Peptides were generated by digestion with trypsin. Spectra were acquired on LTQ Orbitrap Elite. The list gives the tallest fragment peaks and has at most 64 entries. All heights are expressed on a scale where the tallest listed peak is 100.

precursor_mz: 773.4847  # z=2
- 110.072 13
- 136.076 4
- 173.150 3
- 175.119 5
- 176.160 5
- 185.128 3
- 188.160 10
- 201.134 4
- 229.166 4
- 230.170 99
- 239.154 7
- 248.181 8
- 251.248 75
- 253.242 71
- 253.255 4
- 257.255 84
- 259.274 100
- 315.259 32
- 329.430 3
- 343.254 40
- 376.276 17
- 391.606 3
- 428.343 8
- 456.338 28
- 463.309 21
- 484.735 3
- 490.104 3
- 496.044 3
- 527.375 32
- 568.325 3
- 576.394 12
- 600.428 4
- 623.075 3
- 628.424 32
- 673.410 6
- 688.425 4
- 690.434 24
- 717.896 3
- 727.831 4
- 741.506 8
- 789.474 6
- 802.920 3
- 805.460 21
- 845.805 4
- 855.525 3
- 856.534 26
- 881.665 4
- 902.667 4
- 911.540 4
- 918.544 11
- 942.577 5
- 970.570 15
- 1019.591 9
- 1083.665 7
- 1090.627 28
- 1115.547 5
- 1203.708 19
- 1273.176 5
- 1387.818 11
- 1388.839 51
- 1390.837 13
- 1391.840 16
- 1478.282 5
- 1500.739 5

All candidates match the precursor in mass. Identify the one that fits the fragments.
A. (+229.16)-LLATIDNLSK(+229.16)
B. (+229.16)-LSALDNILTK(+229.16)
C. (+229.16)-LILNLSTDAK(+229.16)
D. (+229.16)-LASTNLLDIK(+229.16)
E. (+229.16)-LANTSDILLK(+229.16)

Final answer: A, (+229.16)-LLATIDNLSK(+229.16).

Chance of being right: 99%
Fragment matches: 230.17 tag ion | 315.26 a1 | 343.25 b1 | 376.28 y1 | 428.34 a2 | 456.34 b2 | 463.31 y2 | 527.38 b3 | 576.39 y3 | 600.43 a4 | 628.42 b4 | 673.41 y4-NH3 | 690.43 y4 | 741.51 b5 | 805.46 y5 | 856.53 b6 | 918.54 y6 | 942.58 a7 | 970.57 b7 | 1019.59 y7 | 1083.67 b8 | 1090.63 y8 | 1203.71 y9